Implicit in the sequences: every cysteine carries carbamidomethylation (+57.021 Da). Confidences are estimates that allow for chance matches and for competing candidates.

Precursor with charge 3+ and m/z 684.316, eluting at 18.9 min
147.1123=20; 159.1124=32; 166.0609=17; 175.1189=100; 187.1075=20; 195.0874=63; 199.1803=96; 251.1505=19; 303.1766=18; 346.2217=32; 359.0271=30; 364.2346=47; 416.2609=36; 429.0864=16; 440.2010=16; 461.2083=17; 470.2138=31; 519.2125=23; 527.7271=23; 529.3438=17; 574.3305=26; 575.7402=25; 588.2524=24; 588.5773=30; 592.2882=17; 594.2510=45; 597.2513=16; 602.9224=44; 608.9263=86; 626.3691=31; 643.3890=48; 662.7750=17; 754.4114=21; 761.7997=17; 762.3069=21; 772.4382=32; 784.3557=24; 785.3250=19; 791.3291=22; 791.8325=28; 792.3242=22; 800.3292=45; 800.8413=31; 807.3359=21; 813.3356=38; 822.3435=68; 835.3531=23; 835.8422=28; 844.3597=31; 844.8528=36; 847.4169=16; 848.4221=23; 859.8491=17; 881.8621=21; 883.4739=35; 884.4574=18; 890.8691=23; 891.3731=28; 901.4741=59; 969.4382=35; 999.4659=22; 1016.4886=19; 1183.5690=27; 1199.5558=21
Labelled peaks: y1 at 175.12, HG internal at 195.09, a2 at 199.18, IH internal at 251.15, y2 at 303.18, b3-H2O at 346.22, b3 at 364.23, y3 at 416.26, y8-NH3²⁺ at 519.21, y8²⁺ at 527.73, y4 at 529.34, b11²⁺ at 575.74, y16³⁺ at 608.93, y5-NH3 at 626.37, y5 at 643.39, y11-NH3²⁺ at 662.78, y6-H2O at 754.41, b14²⁺ at 761.80, b14²⁺ M+1 at 762.31, y6 at 772.44, y14-NH3²⁺ at 807.34, y15-H2O²⁺ at 835.35, y15-NH3²⁺ at 835.84, y15²⁺ at 844.36, y7-H2O at 883.47, y7-NH3 at 884.46, y7 at 901.47, y17²⁺ at 969.44
Top hit: LIHGTSTSAEDEENIIQR with a calcium ion in place of two protons (+37.947 Da) (unlocalised) (prob. 0.90)
Source protein: Cell division control protein 53 (CDC53, Q12018)
Protein positions: 489-506
Measured neutral mass: 2049.926 Da

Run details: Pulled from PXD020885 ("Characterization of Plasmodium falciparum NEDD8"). In terms of species, the sample is from Saccharomyces cerevisiae. The sample: strain: BY4741; material: anti-HA immunoprecipitate of cell lysate; genotype: rub1 deletion expressing HA-tagged yeast Rub1; treatment: anti-HA immunoprecipitation; medium: YPD; extract: in-gel tryptic digest. Digest: trypsin. These are HCD spectra acquired on Q Exactive HF.